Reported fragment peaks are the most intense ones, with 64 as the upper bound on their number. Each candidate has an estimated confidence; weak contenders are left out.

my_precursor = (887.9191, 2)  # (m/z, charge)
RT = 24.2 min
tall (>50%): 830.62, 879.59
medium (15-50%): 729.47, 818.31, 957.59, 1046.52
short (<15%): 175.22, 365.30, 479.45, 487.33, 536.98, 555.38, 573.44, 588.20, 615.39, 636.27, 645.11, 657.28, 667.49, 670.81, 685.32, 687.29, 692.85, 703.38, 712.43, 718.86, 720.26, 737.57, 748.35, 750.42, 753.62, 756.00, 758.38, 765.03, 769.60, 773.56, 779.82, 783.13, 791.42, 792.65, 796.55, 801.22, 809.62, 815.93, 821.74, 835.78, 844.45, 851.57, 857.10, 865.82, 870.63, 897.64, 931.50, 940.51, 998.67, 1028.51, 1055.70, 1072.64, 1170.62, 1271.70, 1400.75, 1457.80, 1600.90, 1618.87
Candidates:
* N[Deamidated]GKGETDDIDNLGNRR	very high
Mods: deamidation on N1
Calculated monoisotopic mass: 1773.8242 Da
Precursor mass error: -0.3 ppm
Bonds covered: 9 of 15
Fragment annotation:
175.22	y1
479.45	y8 2+
487.33	b5
536.98	y9 2+
588.20	b6
615.39	y5
645.11	y11 2+
685.32	b7-H2O
703.38	b7
712.43	y6-NH3
729.47	y6
801.22	b15 2+ or b8-NH3
818.31	b8
821.74	y15-H2O 2+
830.62	y15 2+
844.45	y7
931.50	b9
940.51	y8-NH3
957.59	y8
1028.51	b10-H2O
1046.52	b10
1055.70	y9-NH3
1072.64	y9
1170.62	y10-NH3
1271.70	y11-NH3
1400.75	y12-NH3
1457.80	y13-NH3
1600.90	b15

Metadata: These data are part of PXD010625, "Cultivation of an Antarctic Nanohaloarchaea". Digestion of the proteins employed trypsin. These spectra were measured on Orbitrap Fusion Lumos. Low-resolution MS/MS; allow 0.5 m/z on fragment masses.